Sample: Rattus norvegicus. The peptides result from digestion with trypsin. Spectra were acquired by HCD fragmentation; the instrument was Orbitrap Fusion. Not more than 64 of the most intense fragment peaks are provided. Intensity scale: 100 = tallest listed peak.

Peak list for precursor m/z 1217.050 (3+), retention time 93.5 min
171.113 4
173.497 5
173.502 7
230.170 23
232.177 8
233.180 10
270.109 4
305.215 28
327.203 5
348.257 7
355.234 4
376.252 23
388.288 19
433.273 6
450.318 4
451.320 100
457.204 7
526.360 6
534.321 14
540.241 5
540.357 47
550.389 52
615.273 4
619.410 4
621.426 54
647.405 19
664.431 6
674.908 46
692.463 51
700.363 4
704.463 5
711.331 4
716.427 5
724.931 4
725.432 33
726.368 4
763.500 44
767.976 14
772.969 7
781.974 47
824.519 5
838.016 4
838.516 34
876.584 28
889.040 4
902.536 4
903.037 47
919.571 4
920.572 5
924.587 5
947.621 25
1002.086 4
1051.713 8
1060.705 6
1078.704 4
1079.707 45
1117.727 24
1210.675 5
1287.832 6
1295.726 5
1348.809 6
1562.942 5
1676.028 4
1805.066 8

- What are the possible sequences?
  (tmtpro)-AGTLK(tmtpro)PGDTIIEPTSGNTGIGLALAAAVK(tmtpro)
Certainty: high, 99%
Close rivals: n/a

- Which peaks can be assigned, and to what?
  451.32 = y1, 550.39 = y2, 621.43 = y3, 692.46 = y4, 763.50 = y5, 876.58 = y6, 947.62 = y7, 1060.71 = y8, 1117.73 = y9, 1287.83 = y11, 376.25 = b1, 433.27 = b2, 534.32 = b3, 647.41 = b4, 1079.71 = b5, 540.36 = b5^2, 1348.81 = b8, 674.91 = b8^2, 725.43 = b9^2, 1562.94 = b10, 781.97 = b10^2, 1676.03 = b11, 838.52 = b11^2, 1805.07 = b12, 903.04 = b12^2, 1002.09 = b14^2, 716.43 = b9-18^2, 772.97 = b10-18^2, 348.26 = a1, 619.41 = a4, 1051.71 = a5, 171.11 = internal GI, 270.11 = internal PGD, 327.20 = internal ALAA, 355.23 = internal IGLA, 457.20 = internal PTSGN, 704.46 = internal GTLK(tmtpro), 305.22 = tag ion

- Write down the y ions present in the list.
  y1, y2, y3, y4, y5, y6, y7, y8, y9 and y11.

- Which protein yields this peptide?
  Cystathionine beta-synthase (Cbs, P32232), residues 130 to 158.

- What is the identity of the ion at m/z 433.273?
  Ion: b2. m/z: 433.273. Corresponds to the first 2 residues (AG), charge 1+.